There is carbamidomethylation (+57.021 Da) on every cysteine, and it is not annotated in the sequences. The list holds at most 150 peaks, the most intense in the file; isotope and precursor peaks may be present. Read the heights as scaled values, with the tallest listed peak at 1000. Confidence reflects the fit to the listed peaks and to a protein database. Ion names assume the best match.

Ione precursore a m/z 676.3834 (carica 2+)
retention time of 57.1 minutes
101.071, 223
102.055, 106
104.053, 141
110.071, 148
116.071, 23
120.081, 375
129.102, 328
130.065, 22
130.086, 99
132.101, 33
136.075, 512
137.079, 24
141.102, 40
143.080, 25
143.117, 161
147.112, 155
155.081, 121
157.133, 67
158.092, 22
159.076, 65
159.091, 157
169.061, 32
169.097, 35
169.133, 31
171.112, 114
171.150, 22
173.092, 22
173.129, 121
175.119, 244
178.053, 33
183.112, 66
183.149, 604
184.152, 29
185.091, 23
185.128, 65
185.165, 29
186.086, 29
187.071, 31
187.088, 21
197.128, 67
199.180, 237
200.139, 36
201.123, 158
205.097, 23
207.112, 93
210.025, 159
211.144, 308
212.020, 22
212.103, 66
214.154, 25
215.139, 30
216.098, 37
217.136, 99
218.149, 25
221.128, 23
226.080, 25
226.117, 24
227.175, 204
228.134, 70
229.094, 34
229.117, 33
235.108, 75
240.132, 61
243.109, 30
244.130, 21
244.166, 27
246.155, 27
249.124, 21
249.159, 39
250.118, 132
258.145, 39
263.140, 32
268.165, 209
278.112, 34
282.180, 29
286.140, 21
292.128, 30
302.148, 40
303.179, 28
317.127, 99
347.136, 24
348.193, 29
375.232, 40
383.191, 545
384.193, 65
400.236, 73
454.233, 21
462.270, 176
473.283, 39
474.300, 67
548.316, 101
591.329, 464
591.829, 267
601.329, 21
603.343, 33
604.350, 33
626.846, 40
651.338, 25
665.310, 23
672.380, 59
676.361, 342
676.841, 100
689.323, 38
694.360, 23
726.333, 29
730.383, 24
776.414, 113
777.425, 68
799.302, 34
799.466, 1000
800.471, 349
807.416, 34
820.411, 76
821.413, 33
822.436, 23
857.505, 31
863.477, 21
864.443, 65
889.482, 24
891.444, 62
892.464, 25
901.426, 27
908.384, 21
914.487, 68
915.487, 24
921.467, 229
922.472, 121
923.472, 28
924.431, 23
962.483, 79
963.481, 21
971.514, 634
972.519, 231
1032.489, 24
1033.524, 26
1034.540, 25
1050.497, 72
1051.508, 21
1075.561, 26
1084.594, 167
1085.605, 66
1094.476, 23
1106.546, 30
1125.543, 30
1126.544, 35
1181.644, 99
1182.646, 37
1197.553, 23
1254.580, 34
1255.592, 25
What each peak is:
  175.12 y1 +R
  375.23 y3 +TV
  474.30 y4 +V
  603.34 y5 +E
  799.47 y7 +PV
  400.24 y7²⁺
  914.49 y8 +D
  971.51 y9 +G
  1084.59 y10 +L
  1181.64 y11 +P
  591.33 y11²⁺
  626.85 y12²⁺ +A
  171.11 b2 +VA
  268.17 b3 +P
  158.09 y1-NH3
  143.12 a2
  282.18 APL internal
  286.14 LGD internal
  383.19 PLGD internal
  102.06 immonium E
  384.19 PLGD internal isotope
  591.83 y11²⁺ isotope
  800.47 y7 isotope
  915.49 y8 isotope
  972.52 y9 isotope
  1085.61 y10 isotope
  1182.65 y11 isotope
Interpretation: VAPLGDPVEVTVR
Confidence: near certain, 99%
Mods: none
Calculated mass: 1350.7507 Da
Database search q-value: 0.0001
Precursor neutral mass: 1350.752 Da

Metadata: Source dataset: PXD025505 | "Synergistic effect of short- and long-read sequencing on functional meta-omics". Cleaved with trypsin. The instrument used was Q Exactive HF.